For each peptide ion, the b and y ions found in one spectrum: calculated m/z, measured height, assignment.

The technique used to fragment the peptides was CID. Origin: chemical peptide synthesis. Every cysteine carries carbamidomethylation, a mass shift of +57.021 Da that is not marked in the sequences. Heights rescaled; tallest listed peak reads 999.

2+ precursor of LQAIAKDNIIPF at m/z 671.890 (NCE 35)
242.15 <10> (b2+)
263.14 <420> (y2+)
313.19 <10> (b3+)
376.22 <40> (y3+)
426.27 <10> (b4+)
484.28 <20> (b9++)
497.31 <10> (b5+)
540.82 <40> (b10++)
589.35 <20> (b11++)
846.47 <20> (y7+)
917.51 <40> (y8+)
967.56 <80> (b9+)
1030.59 <10> (y9+)
1080.64 <999> (b10+)
1101.63 <30> (y10+)

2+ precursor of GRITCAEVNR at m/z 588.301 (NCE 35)
175.12 <130> (y1+)
214.13 <130> (b2+)
289.16 <70> (y2+)
327.21 <50> (b3+)
374.67 <10> (y6++)
388.23 <869> (y3+)
394.69 <50> (b7++)
425.20 <30> (y7++)
428.26 <80> (b4+)
444.22 <10> (b8++)
481.74 <30> (y8++)
501.25 <30> (b9++)
517.27 <150> (y4+)
559.79 <130> (y9++)
659.33 <130> (b6+)
748.34 <390> (y6+)
788.37 <999> (b7+)
849.39 <619> (y7+)
887.44 <350> (b8+)
962.47 <470> (y8+)
1001.48 <470> (b9+)

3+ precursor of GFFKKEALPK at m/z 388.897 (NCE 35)
147.11 <50> (y1+)
205.10 <120> (b2+)
244.17 <130> (y2+)
304.68 <10> (b5++)
343.22 <40> (y6++)
352.17 <20> (b3+)
357.25 <50> (y3+)
369.20 <130> (b6++)
404.72 <10> (b7++)
407.26 <100> (y7++)
428.29 <70> (y4+)
461.26 <70> (b8++)
480.80 <999> (y8++)
509.79 <90> (b9++)
554.33 <20> (y9++)
557.33 <30> (y5+)
608.36 <30> (b5+)
685.42 <60> (y6+)

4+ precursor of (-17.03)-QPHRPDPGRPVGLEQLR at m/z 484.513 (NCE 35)
175.12 <10> (y1+)
209.09 <20> (b2+)
251.63 <40> (b4++)
346.15 <70> (b3+)
358.21 <490> (y6++)
407.74 <30> (y7++)
416.26 <30> (y3+)
434.71 <10> (b8++)
456.27 <20> (y8++)
464.25 <10> (b13+++)
502.25 <60> (b4+)
507.26 <30> (b14+++)
530.63 <260> (y14+++)
545.30 <20> (y4+)
562.83 <20> (y10++)
576.32 <240> (y15+++)
611.36 <999> (y11++)
639.33 <30> (b12++)
668.87 <10> (y12++)
695.87 <20> (b13++)
714.33 <20> (b6+)
715.41 <10> (y6+)
717.40 <60> (y13++)
760.39 <10> (b14++)
911.53 <20> (y8+)

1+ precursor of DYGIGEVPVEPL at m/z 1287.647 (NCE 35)
554.32 <709> (y5+)
635.27 <20> (b6+)
653.39 <60> (y6+)
734.34 <320> (b7+)
831.39 <30> (b8+)
839.45 <40> (y8+)
930.46 <160> (b9+)
952.53 <20> (y9+)
1009.56 <60> (y10+)
1059.50 <999> (b10+)
1156.55 <20> (b11+)